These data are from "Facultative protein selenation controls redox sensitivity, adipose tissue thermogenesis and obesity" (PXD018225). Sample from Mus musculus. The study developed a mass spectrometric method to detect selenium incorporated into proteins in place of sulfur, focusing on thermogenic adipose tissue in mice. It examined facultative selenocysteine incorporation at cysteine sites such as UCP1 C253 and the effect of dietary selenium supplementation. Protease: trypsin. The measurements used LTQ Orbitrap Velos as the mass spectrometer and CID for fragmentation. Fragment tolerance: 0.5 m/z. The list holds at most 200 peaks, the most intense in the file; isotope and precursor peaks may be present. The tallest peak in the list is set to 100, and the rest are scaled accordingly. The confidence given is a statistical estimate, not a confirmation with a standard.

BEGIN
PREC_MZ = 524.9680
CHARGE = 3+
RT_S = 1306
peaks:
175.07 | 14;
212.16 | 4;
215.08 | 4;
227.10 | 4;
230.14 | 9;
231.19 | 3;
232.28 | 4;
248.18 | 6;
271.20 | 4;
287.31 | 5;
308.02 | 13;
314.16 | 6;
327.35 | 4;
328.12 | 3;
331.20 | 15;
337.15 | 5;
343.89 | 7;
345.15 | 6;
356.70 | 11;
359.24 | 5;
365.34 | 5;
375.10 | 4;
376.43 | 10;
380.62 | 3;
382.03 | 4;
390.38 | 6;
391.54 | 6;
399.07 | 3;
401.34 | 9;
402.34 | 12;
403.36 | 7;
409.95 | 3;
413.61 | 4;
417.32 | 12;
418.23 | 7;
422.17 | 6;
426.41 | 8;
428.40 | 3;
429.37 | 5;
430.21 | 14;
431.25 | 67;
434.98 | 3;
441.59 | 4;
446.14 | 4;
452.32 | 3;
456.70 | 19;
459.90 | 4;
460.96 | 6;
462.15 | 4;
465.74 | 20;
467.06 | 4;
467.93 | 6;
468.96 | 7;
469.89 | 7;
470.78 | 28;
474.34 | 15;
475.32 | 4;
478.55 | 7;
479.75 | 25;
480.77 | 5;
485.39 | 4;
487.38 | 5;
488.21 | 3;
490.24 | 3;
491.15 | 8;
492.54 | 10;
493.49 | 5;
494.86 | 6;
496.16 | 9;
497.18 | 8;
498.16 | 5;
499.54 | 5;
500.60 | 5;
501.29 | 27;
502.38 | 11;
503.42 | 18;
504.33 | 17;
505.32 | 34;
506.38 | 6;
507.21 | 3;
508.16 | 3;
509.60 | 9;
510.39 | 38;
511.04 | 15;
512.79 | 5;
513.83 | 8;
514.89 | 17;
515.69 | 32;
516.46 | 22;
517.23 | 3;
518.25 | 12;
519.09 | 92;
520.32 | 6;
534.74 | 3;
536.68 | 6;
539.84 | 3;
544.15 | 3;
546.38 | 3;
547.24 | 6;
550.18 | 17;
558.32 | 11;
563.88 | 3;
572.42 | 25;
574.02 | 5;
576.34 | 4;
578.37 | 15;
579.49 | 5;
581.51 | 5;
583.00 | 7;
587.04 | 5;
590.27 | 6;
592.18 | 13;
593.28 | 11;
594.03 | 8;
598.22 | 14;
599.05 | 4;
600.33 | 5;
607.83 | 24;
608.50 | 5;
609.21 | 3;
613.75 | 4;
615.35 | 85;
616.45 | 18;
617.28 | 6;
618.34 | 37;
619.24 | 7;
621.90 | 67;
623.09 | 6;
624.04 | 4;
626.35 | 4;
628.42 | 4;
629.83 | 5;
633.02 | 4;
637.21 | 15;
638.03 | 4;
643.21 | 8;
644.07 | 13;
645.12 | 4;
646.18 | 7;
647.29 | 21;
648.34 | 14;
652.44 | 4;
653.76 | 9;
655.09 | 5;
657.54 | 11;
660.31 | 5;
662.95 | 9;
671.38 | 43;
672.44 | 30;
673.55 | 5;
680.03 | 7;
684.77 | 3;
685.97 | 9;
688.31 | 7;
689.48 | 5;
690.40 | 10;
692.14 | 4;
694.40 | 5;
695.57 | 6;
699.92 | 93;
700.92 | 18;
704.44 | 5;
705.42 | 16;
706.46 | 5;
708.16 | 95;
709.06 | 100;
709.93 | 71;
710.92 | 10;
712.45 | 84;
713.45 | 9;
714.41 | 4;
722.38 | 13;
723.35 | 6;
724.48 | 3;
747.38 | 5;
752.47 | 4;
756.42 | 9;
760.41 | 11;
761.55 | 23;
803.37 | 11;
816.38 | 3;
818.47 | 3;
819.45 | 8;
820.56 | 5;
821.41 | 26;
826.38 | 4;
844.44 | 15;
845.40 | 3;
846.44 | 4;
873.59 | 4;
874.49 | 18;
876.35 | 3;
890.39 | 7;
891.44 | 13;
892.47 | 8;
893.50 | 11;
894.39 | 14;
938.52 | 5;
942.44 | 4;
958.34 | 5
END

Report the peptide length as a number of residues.
Peptide length = 13 residues.

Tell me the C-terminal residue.
Arginine, R.

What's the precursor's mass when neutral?
(m/z − 1.00728) × 3 = 1571.882 Da.

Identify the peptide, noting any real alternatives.
[TMT6plex]-GMSISRPNAVVGR [very strong]

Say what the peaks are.
m/z 175.07: y1
m/z 331.20: y3
m/z 356.70: y7++
m/z 430.21: y4
m/z 431.25: b6++
m/z 479.75: b7++
m/z 501.29: y5
m/z 502.38: y5 isotope
m/z 505.32: b3
m/z 506.38: b3 isotope
m/z 519.09: prec-H2O+++
m/z 572.42: b9++
m/z 578.37: y11++
m/z 615.35: y6
m/z 616.45: y6 isotope
m/z 618.34: b4
m/z 619.24: b4 isotope
m/z 621.90: b10++
m/z 644.07: y12++
m/z 671.38: b11++
m/z 699.92: b12++
m/z 705.42: b5
m/z 706.46: b5 isotope
m/z 712.45: y7
m/z 713.45: y7 isotope

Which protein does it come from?
Beta-1,4-galactosyltransferase 1 (B4galt1, P15535), residues 326 to 338.

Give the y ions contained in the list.
y1, y3, y4, y5, y6, y7, y11 and y12.

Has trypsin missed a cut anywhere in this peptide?
Zero missed sites.